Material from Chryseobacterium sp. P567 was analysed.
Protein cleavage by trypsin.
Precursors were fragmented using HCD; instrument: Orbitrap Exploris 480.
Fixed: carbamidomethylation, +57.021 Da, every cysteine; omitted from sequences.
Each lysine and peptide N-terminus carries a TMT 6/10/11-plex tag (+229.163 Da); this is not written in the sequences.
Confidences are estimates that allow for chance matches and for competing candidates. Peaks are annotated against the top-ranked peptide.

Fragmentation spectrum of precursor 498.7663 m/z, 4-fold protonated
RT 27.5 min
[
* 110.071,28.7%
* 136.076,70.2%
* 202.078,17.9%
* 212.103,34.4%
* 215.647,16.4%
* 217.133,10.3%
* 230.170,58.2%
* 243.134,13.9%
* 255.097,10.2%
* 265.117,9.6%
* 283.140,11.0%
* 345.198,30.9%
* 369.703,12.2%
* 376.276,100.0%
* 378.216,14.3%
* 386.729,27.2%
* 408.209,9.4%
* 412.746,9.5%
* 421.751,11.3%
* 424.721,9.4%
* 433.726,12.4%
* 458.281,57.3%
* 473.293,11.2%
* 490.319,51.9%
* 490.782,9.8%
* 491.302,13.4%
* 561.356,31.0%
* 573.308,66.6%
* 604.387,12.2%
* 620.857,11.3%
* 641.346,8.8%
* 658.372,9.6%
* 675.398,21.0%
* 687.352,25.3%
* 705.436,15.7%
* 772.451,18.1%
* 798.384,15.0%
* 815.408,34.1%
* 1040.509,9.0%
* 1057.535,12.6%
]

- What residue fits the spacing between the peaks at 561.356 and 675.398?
  The observed gap, 114.042, agrees with the residue mass of asparagine (N), 114.043.

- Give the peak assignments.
  376.276 [y1], 490.319 [y2], 561.356 [y3], 675.398 [y4], 772.451 [y5], 386.729 [y5++], 345.198 [b1], 458.281 [b2], 573.308 [b3], 687.352 [b4], 815.408 [b5], 1057.535 [b7], 473.293 [y2-NH3], 658.372 [y4-NH3], 378.216 [y5-NH3++], 798.384 [b5-NH3], 1040.509 [b7-NH3], 212.103 [internal-PN], 243.134 [internal-LE], 283.140 [internal-PNA], 136.076 [imm. Y], 230.170 [intact tag]

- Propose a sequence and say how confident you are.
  {"DIDNQLEYPNANK": "near certain, 99%"}

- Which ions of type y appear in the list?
  y1, y2, y3, y4 and y5.

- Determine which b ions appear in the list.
  b1, b2, b3, b4, b5 and b7.

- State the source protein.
  Inosine-5'-monophosphate dehydrogenase (guaB, A0A5R9PSR5, Chryseobacterium indologenes), residues 202 to 214; the same sequence is also encoded elsewhere (other genes: 1).

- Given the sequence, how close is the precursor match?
  Calculation gives m/z 498.7664, hence an error of -0.2 ppm.